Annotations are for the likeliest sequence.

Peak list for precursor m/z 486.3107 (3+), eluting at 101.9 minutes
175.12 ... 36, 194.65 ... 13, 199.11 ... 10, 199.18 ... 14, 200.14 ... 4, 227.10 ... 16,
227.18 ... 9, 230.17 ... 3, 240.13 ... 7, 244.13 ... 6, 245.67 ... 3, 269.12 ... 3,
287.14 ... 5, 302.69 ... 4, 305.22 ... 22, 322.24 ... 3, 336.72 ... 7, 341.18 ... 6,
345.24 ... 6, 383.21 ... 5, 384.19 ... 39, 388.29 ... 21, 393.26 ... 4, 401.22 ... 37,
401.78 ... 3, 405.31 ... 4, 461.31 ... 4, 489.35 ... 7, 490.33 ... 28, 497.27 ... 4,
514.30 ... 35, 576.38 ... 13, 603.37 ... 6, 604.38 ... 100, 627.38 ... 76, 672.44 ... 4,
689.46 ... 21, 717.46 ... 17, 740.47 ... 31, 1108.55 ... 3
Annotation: y1 (175.12), y3 (401.22), y4 (514.30), y5 (627.38), y6 (740.47), b2 (490.33), b2++ (245.67), b3 (604.38), b3++ (302.69), b4 (717.46), y2-NH3 (287.14), y3-H2O (383.21), y3-NH3 (384.19), y4-NH3 (497.27), a1 (405.31), a3 (576.38), a4 (689.46), int. PE-CO (199.11), int. II-CO (199.18), int. PE (227.10), int. II (227.18), cleaved tag (305.22)
Rank 1: K[TMTpro]GNIILIPER
Chance of being right: 0.85
Could also be: [TMTpro]-KGNIILIPER, 0.10
Localization is not certain.
Elemental formula: C60[13C]7H118N16[15N]2O17
Theoretical neutral mass: 1455.9098 Da
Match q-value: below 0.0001
Source protein: Phospholipid phosphatase-related protein type 4 (Plppr4, Q7TME0)
Position in protein: 734-743
Species: Mus musculus
Measured neutral mass: 1455.910 Da
Order taken from the database: K1-G2, P8-E9

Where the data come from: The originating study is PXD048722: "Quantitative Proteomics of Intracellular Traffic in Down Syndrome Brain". Sample: Mus musculus. The study asks whether chronic fluoxetine treatment in young adulthood changes the synaptic proteome of the cerebral cortex in the Ts65Dn Down syndrome mouse model compared with euploid littermates. Male trisomic and euploid mice received fluoxetine or water from 28 to 88 days of age (4 per group), and synaptic fractions were compared by multiplexed quantitative proteomics. Sample conditions: strain: Ts65Dn x B6C3F1 offspring; material: cerebral cortex synaptic fraction; extract: Triton-insoluble synaptic fraction. The sample was digested using trypsin. The mass spectrometer was Orbitrap Fusion.